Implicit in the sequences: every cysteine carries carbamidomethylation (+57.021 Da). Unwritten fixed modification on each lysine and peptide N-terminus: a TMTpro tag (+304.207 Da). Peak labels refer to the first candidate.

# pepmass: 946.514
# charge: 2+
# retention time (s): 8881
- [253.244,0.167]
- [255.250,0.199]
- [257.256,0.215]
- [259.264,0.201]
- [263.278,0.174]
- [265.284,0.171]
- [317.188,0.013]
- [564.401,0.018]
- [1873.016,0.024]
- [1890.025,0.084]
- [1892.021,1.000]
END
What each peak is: parent at 1892.021; y2 at 564.401
Possible identities:
1. GSWACSIFDLK | 60%
2. none of these | 40%
Precursor neutral mass: 1891.013 Da

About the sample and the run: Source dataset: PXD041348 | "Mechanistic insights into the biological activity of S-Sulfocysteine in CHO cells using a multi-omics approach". Organism of origin: Cricetulus griseus. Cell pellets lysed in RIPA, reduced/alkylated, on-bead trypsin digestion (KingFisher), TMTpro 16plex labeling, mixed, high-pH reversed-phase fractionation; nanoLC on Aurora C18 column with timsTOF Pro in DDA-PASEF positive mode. Conditions of this sample: run type: fraction series; strain: CHO-K1 GS; material: cells; extract: tryptic peptides, high pH reversed-phase fraction; fraction: fraction 4. Proteins were cut into peptides with trypsin. Spectra from timsTOF Pro.